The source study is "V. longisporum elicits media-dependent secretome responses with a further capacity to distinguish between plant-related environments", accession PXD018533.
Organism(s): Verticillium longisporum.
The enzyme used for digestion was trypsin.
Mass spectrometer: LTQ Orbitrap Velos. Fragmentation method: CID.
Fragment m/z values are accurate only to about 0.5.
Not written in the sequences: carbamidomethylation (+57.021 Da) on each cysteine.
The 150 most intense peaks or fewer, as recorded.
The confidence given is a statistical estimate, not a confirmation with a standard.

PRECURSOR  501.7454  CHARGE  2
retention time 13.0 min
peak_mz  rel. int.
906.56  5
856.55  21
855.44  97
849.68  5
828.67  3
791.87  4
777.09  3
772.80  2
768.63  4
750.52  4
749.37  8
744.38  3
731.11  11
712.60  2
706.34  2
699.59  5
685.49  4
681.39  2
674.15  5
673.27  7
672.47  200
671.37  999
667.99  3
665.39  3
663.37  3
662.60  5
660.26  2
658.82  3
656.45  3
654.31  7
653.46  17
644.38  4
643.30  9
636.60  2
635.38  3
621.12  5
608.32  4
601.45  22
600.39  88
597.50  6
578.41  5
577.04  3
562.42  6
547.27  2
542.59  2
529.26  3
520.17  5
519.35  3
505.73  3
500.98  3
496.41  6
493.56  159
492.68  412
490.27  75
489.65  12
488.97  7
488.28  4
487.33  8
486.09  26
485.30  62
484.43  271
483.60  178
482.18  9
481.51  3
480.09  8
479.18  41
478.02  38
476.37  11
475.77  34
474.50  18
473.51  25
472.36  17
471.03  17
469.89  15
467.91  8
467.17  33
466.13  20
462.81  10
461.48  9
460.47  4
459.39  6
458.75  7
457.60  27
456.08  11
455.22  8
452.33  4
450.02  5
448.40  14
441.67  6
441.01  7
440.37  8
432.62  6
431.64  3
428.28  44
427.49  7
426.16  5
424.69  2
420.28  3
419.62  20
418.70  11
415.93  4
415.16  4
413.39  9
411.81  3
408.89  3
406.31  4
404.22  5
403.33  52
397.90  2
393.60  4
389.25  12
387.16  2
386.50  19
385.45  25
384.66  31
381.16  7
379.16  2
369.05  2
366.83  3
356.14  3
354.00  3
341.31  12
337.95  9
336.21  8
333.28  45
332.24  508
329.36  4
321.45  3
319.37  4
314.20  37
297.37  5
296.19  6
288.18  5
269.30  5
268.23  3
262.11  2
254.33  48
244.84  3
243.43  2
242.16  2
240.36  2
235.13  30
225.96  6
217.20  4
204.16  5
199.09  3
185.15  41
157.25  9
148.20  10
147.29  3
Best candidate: RPSTGTAPSE 0.99
Mods: none
Molecular formula: C40H67N13O17
Calculated mass: 1001.4778 Da
Mass error: -1.5 ppm
Matched intensity: 58%
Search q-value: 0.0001
Interpreted peaks:
- 235.13: y2
- 254.33: b2
- 314.20: y3-H2O
- 332.24: y3
- 403.33: y4
- 404.22: y4 iso1
- 428.28: b9++
- 492.68: prec-H2O++
- 600.39: b6
- 601.45: b6 iso1
- 671.37: b7
- 672.47: b7 iso1
- 855.44: b9
- 856.55: b9 iso1